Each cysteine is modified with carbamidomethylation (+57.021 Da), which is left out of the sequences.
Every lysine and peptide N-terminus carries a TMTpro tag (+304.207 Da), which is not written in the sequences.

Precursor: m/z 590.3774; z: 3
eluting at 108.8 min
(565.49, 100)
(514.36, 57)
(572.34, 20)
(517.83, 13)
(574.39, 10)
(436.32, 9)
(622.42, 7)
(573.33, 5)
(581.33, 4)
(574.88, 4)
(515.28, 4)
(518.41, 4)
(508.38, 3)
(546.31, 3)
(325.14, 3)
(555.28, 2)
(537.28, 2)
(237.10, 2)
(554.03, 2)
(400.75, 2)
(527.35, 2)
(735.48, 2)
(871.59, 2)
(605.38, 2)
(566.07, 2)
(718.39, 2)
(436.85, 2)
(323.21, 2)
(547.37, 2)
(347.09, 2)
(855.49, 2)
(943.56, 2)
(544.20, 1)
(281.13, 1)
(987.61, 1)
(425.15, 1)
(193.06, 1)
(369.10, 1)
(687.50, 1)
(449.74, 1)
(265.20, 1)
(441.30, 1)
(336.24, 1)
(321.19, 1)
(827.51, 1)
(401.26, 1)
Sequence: VLAVLAYLNKG (confidence 90%)
Mods: only the fixed ones
Explained intensity: 50%
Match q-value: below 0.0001
From protein: Putative two-component system response regulator (KY5_3156c, A0A291Q9R4)
Protein positions: 204-214
Protein's organism: Streptomyces formicae
Observed mass: 1768.110 Da
Peak labels: y2 at 508.38, y3 at 622.42, b5++ at 400.75, b6 at 871.59, b6++ at 436.32, b7++ at 517.83, b8++ at 574.39, b8-H2O++ at 565.49

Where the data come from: Sample source (organism): Streptomyces formicae. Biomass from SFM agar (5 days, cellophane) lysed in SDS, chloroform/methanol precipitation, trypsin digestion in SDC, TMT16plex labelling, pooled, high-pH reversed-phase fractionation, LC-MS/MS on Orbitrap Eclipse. Sample conditions: material: whole-cell biomass; medium: SFM agar; time: 5 days growth. Digest: trypsin. Acquisition details: instrument Orbitrap Eclipse, fragmentation CID. Fragment m/z values are accurate only to about 0.5.